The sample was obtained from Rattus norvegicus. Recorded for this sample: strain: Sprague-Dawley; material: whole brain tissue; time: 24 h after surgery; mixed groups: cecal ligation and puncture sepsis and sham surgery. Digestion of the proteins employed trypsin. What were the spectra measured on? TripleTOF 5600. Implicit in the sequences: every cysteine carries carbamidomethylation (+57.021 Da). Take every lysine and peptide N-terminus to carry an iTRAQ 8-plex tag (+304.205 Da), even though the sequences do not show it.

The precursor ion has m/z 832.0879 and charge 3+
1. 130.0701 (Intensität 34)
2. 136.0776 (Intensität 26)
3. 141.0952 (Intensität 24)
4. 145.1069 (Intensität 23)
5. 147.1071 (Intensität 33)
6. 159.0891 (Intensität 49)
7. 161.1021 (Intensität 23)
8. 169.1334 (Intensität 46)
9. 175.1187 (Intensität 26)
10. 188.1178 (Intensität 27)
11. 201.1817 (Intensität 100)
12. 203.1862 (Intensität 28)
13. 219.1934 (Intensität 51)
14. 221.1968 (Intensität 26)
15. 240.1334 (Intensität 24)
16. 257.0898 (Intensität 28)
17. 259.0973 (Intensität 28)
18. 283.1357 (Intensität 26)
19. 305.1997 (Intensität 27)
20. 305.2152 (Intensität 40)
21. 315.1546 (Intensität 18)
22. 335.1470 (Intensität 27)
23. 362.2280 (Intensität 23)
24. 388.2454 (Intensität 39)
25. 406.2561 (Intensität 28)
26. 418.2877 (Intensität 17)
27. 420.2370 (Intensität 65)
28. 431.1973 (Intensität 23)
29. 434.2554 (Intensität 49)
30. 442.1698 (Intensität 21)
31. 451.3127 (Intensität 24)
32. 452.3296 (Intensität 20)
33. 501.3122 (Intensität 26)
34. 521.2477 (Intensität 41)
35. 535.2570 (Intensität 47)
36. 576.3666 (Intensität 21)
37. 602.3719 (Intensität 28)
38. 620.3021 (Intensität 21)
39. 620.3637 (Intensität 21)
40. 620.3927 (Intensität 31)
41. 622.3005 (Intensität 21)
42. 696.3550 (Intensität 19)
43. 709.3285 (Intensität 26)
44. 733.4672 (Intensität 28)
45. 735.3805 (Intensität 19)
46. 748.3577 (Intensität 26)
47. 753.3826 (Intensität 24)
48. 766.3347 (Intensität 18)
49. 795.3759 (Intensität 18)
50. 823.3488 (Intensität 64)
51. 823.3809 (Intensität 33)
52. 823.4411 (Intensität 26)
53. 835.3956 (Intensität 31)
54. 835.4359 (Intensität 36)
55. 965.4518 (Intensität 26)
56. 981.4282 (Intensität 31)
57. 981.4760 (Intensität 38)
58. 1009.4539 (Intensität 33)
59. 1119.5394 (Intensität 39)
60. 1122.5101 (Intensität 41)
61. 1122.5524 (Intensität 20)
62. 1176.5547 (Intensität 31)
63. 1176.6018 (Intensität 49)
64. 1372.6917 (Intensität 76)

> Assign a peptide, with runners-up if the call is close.
DDSSGGWLPVGGGGLSQVSVCR
Confidence: 99%
Runners-up: none

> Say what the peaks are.
* 1372.6917 = y(14)
* 420.2370 = b(1)
* 1176.6018 = y(12)
* 159.0891 = imm W
* 535.2570 = b(2)
* 521.2477 = y(4)
* 1119.5394 = y(11)
* 823.3809 = b(6)
* 1009.4539 = b(7)
* 835.3956 = y(7)
* 335.1470 = y(2)
* 709.3285 = b(4)
* 175.1187 = y(1)
* 622.3005 = b(3)
* 1122.5524 = b(8)
* 795.3759 = a(6)